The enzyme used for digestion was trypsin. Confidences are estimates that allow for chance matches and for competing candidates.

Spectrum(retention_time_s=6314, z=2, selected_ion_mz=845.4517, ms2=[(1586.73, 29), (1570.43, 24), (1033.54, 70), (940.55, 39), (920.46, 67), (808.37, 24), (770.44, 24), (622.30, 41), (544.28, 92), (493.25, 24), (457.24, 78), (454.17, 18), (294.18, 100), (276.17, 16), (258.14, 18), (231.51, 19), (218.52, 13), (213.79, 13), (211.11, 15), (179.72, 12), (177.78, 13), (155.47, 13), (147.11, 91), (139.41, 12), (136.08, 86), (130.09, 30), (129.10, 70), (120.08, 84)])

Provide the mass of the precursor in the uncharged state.
The calculation (m/z − 1.00728) × 2 returns 1688.889 Da.

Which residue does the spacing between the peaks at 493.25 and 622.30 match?
The two peaks differ by 129.05; this matches glutamate (E), residue mass 129.04.

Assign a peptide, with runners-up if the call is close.
LNQHEQGLLISYFK (confidence 99%)

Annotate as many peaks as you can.
  120.08 F immonium
  129.10 y1-H2O
  130.09 y1-NH3
  136.08 Y immonium
  147.11 y1
  211.11 b2-NH3
  276.17 y2-H2O
  294.18 y2
  457.24 y3
  493.25 b4
  544.28 y4
  622.30 b5
  770.44 y6
  920.46 b8
  940.55 y8
  1033.54 b9

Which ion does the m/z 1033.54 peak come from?
For m/z 1033.54, the assignment is b9: the first 9 residues (LNQHEQGLL), charge 1+.

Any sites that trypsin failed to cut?
No missed sites.

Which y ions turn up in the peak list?
y1, y2, y3, y4, y6 and y8.

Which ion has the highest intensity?
The ion y2 accounts for m/z 294.18: the last 2 residues (FK), charge 1+.